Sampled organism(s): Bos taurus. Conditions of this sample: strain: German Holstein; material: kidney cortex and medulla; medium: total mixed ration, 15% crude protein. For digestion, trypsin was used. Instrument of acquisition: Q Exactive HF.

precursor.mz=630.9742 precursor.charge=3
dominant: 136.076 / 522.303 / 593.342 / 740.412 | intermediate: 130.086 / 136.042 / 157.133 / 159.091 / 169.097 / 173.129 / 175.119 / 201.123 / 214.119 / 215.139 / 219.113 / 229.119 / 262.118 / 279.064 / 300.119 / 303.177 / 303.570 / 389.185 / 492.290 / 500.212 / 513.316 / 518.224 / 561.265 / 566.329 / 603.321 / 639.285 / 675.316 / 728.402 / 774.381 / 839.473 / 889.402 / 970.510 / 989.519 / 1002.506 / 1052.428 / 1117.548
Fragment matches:
ion	m/z
y1 +R	175.12
y4 +SFI	522.30
y5 +A	593.34
y6 +F	740.41
y7 +V	839.47
y8 +M[Dioxidation]	1002.51
y9 +D	1117.55
b5	561.27
b6 +N	675.32
b7 +V	774.38
b8 +D	889.40
b9 +M[Dioxidation]	1052.43
int(VE-CO)	201.12
int(NV)	214.12
int(FA)	219.11
int(VE)	229.12
int(DM[Dioxidation])	279.06
ID: FGVEQNVDM[Dioxidation]VFASFIR
How sure: 0.90
Lower-ranked matches: none in contention
Matched intensity: 59%
Bond coverage: 9 of 15
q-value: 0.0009
Order not shown by the fragments: F1-Q5, S13-I15